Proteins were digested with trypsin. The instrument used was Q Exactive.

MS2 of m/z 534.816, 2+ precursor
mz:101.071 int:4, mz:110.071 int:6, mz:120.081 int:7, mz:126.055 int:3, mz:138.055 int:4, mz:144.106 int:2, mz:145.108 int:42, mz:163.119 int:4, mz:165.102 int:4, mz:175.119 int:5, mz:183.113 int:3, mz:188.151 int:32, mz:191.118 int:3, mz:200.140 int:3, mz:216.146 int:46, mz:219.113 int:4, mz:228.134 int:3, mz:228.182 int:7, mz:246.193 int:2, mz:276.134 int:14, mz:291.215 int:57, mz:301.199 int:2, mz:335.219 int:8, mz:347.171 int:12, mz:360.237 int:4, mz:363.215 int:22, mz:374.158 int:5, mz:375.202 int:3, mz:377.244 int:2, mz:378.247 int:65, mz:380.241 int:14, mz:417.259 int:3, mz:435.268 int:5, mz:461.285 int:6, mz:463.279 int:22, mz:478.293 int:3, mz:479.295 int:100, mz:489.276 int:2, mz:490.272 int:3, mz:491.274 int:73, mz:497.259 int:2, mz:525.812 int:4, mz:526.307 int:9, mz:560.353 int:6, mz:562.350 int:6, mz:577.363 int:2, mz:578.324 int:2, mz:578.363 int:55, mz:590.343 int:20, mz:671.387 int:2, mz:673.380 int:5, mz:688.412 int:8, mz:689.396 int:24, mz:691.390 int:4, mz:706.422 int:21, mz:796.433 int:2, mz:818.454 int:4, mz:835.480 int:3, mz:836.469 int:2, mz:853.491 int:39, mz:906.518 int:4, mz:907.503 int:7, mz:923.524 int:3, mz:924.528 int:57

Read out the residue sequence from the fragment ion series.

The 2+ precursor ion, m/z 534.816, has neutral mass 1067.617 Da.

y ladder, read from the C-terminal end, beginning with water plus a proton (19.018):
y1 291.215: +272.197 = K(+144.10)
y2 378.247: +87.032 = S
y3 479.295: +101.048 = T
y4 578.363: +99.068 = V
y5 706.422: +128.059 = Q
y6 853.491: +147.069 = F
How far from the last y ion to MH+? 215.13 = A with the terminal +144.10

The b series goes from the N-terminus, and its starting value is a proton (1.007):
b1 216.146: +215.139 = A with the terminal +144.10
b2 363.215: +147.069 = F
b3 491.274: +128.059 = Q
b4 590.343: +99.069 = V
b5 691.390: +101.047 = T
Beyond the last b ion, up to the whole peptide (MH+, less water): 359.22 = a gap that may be K(+144.10) + S (this step gives no order)

The peptide that matches is [+144.1021]-AFQVTSK[+144.1021], with a calculated mass of 1067.622 Da.

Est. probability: 99%
Annotation: 101.071 = Q immonium, 120.081 = F immonium, 145.108 = tag ion, 188.151 = a1, 200.140 = int QV-CO, 216.146 = b1, 228.134 = int QV, 276.134 = int FQ, 291.215 = y1, 335.219 = a2, 360.237 = y2-H2O, 363.215 = b2, 375.202 = int FQV, 378.247 = y2, 461.285 = y3-H2O, 463.279 = a3, 479.295 = y3, 491.274 = b3, 525.812 = precursor-H2O^2, 526.307 = precursor-NH3^2, 560.353 = y4-H2O, 562.350 = a4, 578.363 = y4, 590.343 = b4, 673.380 = b5-H2O, 688.412 = y5-H2O, 689.396 = y5-NH3, 691.390 = b5, 706.422 = y5, 835.480 = y6-H2O, 836.469 = y6-NH3, 853.491 = y6